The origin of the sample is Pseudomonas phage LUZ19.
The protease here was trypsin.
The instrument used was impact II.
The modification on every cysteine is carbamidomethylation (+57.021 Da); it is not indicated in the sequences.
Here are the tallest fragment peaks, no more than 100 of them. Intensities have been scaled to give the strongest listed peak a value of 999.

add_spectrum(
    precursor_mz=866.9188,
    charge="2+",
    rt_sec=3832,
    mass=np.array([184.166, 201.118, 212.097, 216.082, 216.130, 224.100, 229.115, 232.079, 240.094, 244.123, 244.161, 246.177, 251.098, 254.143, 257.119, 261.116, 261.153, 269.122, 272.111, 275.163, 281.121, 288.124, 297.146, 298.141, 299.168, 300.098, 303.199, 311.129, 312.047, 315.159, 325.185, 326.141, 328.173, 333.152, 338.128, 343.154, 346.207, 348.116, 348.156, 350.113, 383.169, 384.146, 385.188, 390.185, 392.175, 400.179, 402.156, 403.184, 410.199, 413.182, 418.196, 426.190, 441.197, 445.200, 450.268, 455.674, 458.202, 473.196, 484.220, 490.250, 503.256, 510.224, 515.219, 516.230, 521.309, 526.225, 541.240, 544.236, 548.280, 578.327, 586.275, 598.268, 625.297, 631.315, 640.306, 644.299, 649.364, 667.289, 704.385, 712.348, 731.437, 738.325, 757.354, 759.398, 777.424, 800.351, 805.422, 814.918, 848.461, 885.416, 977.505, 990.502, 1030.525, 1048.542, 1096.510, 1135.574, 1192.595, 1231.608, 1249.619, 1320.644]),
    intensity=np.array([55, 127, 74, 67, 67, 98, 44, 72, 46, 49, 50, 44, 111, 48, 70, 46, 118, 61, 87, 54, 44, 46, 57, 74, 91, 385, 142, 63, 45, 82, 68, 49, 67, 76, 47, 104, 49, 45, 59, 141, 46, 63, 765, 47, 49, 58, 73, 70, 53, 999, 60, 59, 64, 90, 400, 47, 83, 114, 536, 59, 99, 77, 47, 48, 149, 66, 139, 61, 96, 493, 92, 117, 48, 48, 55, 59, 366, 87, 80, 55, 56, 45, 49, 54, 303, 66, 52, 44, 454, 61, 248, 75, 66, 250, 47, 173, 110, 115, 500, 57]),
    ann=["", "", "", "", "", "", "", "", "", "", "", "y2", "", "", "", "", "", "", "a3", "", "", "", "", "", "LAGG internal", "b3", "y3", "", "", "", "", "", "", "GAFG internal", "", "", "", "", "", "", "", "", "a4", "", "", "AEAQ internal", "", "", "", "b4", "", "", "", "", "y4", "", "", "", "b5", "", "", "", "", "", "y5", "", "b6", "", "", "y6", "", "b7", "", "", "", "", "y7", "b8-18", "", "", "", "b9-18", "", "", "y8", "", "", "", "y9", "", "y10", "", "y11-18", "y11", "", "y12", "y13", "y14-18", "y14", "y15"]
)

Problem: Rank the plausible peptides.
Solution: (pyro)-QGMLAGGSAEAQAGAFGVK (confident, 99%)

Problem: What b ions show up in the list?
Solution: b3, b4, b5, b6 and b7.

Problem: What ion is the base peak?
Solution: The peak at m/z 413.182 is the ion b4, which here means the first 4 residues (QGML), charge 1+.